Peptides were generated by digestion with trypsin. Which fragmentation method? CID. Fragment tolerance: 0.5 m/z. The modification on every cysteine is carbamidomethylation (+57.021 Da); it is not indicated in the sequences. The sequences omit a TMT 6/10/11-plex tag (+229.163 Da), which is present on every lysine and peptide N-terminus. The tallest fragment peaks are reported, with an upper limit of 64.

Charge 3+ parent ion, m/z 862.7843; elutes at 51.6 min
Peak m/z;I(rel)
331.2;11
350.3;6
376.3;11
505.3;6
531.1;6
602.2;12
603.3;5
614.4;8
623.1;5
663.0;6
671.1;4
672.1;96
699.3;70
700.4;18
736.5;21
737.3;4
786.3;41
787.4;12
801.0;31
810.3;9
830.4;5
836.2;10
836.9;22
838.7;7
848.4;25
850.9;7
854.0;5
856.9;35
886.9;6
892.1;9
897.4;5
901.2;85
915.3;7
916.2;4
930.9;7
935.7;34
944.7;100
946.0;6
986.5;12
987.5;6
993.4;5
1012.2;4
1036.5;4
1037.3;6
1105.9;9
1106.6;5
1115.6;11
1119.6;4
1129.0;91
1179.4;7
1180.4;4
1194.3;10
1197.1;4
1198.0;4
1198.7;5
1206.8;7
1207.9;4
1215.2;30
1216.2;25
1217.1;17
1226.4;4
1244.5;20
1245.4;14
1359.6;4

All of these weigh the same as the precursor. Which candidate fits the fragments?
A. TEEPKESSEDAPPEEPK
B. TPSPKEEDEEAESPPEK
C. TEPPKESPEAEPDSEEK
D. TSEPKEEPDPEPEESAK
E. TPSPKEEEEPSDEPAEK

Select B (TPSPKEEDEEAESPPEK).

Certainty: very high
Annotation: 331.2 (b1), 350.3 (y4^2+), 376.3 (y1), 505.3 (y2), 602.2 (y3), 603.3 (y3 isotope), 614.4 (b7^2+ or y9-NH3^2+), 672.1 (b8^2+), 699.3 (y4), 700.4 (y4 isotope), 736.5 (b9^2+), 786.3 (y5), 787.4 (y5 isotope), 801.0 (b10^2+), 836.9 (b11^2+), 856.9 (precursor-H2O^3+), 892.1 (b12-H2O^2+), 897.4 (y6-H2O), 901.2 (b12^2+), 915.3 (y6), 916.2 (y6 isotope), 935.7 (b13-H2O^2+), 944.7 (b13^2+), 986.5 (y7), 987.5 (y7 isotope), 1036.5 (y14^2+), 1105.9 (b16^2+), 1115.6 (y8), 1129.0 (y16^2+), 1244.5 (y9), 1245.4 (y9 isotope), 1359.6 (y10)